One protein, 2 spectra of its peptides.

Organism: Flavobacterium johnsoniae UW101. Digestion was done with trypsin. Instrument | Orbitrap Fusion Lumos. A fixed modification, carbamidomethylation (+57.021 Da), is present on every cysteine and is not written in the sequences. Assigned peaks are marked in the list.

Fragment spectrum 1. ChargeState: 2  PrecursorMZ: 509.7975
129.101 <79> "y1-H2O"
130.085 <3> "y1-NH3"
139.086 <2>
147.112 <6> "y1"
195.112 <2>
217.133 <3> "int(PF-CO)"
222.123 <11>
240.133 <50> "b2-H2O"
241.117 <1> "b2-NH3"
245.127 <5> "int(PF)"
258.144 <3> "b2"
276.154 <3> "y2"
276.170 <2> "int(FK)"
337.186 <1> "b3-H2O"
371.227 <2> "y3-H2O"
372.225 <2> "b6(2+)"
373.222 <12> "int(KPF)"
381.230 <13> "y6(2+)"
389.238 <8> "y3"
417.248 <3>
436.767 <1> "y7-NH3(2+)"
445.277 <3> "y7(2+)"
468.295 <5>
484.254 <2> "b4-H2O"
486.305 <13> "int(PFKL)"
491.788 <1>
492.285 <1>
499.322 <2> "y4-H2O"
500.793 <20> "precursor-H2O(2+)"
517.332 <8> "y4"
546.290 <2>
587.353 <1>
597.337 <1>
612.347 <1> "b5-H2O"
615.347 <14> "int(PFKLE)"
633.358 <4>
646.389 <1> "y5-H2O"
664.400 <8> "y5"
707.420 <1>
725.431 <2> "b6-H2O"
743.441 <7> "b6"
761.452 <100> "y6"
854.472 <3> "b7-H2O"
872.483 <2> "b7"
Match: EKPFKLEK
Estimated probability: 0.99

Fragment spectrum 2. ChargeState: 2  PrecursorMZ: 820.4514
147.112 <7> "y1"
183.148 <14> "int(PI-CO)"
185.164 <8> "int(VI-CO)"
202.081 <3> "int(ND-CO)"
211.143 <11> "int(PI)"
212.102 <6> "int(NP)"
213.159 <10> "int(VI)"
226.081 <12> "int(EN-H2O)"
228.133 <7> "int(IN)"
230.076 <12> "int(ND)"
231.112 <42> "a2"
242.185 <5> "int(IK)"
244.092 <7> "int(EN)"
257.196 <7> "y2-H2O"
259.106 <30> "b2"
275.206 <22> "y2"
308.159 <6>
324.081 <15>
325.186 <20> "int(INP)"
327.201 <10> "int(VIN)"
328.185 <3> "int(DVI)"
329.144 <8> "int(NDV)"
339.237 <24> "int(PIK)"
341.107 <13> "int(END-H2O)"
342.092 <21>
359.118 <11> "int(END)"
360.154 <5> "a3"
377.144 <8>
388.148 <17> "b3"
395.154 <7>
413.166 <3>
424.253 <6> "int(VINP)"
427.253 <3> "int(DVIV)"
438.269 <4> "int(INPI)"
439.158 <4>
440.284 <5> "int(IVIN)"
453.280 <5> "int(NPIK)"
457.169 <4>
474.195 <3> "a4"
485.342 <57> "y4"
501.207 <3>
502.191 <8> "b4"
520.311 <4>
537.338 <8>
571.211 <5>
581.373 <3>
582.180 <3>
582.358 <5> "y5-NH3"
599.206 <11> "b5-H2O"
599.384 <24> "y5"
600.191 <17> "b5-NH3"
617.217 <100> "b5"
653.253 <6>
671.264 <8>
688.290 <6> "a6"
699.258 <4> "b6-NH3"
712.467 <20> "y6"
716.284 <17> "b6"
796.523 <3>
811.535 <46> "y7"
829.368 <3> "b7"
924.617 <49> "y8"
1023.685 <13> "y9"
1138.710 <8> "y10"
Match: [Gln->pyro-Glu]-QFENDVIVINPIKK
Estimated probability: 0.99

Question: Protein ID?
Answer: DUF5655 domain-containing protein (Fjoh_4398, A5FBL6).

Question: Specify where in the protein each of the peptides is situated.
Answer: EKPFKLEK (16-23), QFENDVIVINPIKK (149-162).

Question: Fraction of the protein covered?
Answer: 22/301 residues (7%).